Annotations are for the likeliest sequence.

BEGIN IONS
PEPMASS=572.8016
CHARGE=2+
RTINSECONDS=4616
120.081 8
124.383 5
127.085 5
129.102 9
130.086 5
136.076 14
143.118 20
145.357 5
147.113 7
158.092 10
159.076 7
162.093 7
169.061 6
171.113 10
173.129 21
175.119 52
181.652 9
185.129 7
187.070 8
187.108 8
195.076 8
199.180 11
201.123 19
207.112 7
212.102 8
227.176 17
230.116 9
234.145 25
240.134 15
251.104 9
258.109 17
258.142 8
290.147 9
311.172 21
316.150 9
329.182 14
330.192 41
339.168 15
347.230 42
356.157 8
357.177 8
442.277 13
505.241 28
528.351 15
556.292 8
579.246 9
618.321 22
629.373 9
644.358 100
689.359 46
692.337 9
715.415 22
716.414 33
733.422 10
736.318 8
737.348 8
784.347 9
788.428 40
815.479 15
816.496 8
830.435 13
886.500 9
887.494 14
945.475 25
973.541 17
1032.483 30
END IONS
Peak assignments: y1+ +R = 175.12; y2+ +D = 290.15; y5+ +GTG = 505.24; y6+ +L = 618.32; y7+ +A = 689.36; y8+ +V = 788.43; y9+ +V = 887.49; b2+ +EG = 187.07; b3+ +A = 258.11; b4+ +V = 357.18; y1-NH3+ = 158.09; b2-H2O+ = 169.06; b4-H2O+ = 339.17; a2+ = 159.08; a3+ = 230.12; a4+ = 329.18
Proposed peptide: EGAVVALGTGDR (almost certain, 99%)
Modifications: none
Formula: C47H81N15O18
Precursor mass error: +0.2 ppm
Share of listed intensity explained: 29%
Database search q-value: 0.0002
From protein: Medium/long-chain-fatty-acid--[acyl-carrier-protein] ligase MbtM (mbtM, P9WQ41)
Precursor neutral mass: 1143.589 Da
Order not shown by the fragments: E1-G2, G8-G10

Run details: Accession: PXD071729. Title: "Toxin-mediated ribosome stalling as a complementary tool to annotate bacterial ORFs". Organism(s): Mycobacterium tuberculosis H37Rv. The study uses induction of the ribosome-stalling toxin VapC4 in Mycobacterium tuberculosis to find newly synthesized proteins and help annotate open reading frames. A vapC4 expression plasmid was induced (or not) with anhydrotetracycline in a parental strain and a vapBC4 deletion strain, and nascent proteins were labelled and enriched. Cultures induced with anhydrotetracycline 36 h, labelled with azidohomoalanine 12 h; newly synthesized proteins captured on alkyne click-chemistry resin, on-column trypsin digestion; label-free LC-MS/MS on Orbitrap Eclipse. Proteins were subjected to digestion with trypsin. Tandem mass spectra were obtained on Orbitrap Eclipse.